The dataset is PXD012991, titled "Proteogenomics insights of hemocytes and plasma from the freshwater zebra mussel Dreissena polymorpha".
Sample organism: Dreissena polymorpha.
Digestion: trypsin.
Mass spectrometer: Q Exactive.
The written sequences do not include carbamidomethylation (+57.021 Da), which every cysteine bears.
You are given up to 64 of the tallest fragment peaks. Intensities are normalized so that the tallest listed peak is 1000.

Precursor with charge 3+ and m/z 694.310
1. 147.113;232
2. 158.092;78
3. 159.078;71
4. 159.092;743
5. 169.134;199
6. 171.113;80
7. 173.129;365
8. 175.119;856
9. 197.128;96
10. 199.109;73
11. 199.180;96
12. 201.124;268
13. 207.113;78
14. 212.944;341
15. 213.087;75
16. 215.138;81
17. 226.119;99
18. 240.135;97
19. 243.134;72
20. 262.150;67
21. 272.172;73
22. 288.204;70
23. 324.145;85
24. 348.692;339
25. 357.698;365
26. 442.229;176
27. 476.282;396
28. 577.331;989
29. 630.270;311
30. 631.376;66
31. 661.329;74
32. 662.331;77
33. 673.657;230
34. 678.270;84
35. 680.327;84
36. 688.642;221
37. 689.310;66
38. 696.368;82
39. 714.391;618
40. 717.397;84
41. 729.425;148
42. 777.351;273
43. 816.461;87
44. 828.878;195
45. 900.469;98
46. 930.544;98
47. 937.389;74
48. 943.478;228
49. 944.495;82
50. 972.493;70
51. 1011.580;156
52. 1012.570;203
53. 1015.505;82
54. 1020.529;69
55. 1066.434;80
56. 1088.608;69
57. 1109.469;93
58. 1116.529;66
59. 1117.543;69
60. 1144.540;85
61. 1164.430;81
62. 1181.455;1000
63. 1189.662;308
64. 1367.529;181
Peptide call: NRETEFCEDWHTSTIR [confident, 99%]
Molecular formula: C87H129N27O31S
Monoisotopic mass: 2079.9069 Da
Share of listed intensity explained: 57%
Backbone bonds with an ion: 9 of 15
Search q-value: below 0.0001
Protein: Uncharacterized protein (DPMN_051720, A0A9D4CJ38)
Position in protein: 289-304
Organism: Dreissena polymorpha
Measured neutral mass: 2079.908 Da
Order not fixed by the main ion series: N1-F6, S13-T14
Fragment annotation: 175.119 y1 +R | 288.204 y2 +I | 476.282 y4 +ST | 577.331 y5 +T | 714.391 y6 +H | 357.698 y6^2 | 900.469 y7 +W | 1015.505 y8 +D | 1144.540 y9 +E | 777.351 b6 | 937.389 b7 +C | 1066.434 b8 +E | 1181.455 b9 +D | 1367.529 b10 +W | 158.092 y1-NH3 | 348.692 y6-H2O^2 | 442.229 y7-NH3^2 | 1164.430 b9-NH3 | 688.642 prec-NH3^3 | 197.128 int(TI-H2O) | 215.138 int(TI) | 324.145 int(WH) | 159.092 immonium W